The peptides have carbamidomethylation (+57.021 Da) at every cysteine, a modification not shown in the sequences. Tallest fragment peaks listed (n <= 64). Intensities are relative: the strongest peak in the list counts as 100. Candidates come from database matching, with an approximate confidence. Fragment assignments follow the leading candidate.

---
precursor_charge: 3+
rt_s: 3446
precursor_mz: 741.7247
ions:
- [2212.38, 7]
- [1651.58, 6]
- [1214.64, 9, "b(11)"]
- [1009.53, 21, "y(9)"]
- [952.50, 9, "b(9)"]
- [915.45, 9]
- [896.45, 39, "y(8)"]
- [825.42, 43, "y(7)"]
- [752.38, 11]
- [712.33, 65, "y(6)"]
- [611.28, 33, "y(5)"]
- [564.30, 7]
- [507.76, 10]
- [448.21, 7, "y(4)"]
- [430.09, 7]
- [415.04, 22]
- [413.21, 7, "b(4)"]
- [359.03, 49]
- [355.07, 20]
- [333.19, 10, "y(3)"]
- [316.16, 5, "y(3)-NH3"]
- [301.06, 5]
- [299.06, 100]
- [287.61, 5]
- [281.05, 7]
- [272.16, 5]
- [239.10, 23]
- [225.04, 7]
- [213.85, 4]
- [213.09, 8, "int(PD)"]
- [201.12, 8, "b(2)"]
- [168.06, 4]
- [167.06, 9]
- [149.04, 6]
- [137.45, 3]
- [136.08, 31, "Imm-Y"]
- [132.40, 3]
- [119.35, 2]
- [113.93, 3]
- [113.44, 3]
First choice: ISPDLPDTIYVLALTYDSAR (0.99)
Modifications: none
Precursor error: +2.3 ppm
Share of listed intensity explained: 47%
From protein: Prosaposin receptor GPR37 (GPR37, O15354)
Measured neutral mass: 2222.152 Da

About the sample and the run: Organism: Homo sapiens. The protease here was trypsin. The spectra were recorded with HCD fragmentation.